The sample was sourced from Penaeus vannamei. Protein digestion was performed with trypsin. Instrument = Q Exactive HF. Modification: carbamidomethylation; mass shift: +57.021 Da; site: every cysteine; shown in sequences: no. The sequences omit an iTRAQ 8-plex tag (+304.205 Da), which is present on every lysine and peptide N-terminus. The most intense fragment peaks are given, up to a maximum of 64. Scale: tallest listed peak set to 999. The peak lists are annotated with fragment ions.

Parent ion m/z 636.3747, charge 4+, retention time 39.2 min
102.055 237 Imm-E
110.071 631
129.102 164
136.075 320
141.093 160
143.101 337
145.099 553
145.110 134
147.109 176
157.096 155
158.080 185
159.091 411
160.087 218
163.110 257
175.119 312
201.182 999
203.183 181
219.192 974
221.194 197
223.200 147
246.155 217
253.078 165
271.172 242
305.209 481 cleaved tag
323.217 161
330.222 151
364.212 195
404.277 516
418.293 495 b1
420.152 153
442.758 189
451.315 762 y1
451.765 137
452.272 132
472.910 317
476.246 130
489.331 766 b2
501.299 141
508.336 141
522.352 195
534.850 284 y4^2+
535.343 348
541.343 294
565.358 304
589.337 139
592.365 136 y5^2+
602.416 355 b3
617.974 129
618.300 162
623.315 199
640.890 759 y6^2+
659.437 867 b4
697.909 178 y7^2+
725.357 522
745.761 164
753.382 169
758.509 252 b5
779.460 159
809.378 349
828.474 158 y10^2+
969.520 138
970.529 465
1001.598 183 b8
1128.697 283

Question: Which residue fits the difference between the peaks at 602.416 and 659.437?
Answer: gap=57.021; residue=glycine (G); residue mass=57.021

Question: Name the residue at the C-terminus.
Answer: That is lysine (K).

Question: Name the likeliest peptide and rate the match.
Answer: LAIGVEGGFNPDANKK 0.99

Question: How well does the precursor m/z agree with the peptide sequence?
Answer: Calculated m/z 636.3744 implies an error of +0.5 ppm.

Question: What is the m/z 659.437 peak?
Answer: The annotation at m/z 659.437 is b4, which stands for the first 4 residues (LAIG), charge 1+.

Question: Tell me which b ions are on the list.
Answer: b1, b2, b3, b4, b5 and b8.